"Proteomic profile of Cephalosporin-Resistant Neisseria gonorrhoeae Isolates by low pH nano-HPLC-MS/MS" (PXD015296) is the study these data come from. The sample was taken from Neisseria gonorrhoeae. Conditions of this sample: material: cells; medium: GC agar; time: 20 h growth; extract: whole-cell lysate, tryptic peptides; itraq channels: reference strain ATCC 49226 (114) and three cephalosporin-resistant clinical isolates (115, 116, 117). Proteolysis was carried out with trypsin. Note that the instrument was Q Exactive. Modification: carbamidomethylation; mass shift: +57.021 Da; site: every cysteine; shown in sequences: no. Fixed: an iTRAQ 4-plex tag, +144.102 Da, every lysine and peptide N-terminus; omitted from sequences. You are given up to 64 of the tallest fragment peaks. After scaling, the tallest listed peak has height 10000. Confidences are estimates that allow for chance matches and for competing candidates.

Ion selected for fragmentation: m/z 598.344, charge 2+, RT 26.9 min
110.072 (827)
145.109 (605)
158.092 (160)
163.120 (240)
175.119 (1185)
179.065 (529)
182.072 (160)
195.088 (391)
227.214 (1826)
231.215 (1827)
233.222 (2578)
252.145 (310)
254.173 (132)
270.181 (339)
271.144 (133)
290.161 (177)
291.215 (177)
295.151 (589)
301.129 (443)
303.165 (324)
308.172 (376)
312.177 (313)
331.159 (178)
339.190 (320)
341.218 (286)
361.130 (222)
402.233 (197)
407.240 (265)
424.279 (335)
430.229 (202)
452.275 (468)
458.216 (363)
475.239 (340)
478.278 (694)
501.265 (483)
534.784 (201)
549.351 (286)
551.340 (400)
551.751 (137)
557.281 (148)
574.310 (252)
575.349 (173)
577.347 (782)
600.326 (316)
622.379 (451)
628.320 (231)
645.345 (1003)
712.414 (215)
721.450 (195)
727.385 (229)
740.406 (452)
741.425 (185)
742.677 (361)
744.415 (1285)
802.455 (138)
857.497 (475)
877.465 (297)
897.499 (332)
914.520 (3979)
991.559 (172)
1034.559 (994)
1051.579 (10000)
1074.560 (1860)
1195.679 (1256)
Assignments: 110.072 (imm(H)), 145.109 (cleaved tag), 158.092 (y1-NH3), 175.119 (y1), 254.173 (a1), 270.181 (internal GIV), 295.151 (y2-NH3), 312.177 (y2), 339.190 (b2), 341.218 (internal GIVA), 424.279 (a3), 452.275 (b3), 458.216 (y3-NH3), 475.239 (y3), 551.340 (b4), 557.281 (y4-NH3), 574.310 (y4), 622.379 (b5), 628.320 (y5-NH3), 645.345 (y5), 721.450 (b6), 727.385 (y6-NH3), 744.415 (y6), 857.497 (y7), 897.499 (y8-NH3), 914.520 (y8), 1195.679 (p)
Assignment: HGIVAVYHR - 0.99
PTMs: only the fixed ones; Formula: C52[13C]3H86N17[15N]O12; Monoisotopic mass: 1194.6744 Da; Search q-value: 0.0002; Precursor neutral mass: 1194.673 Da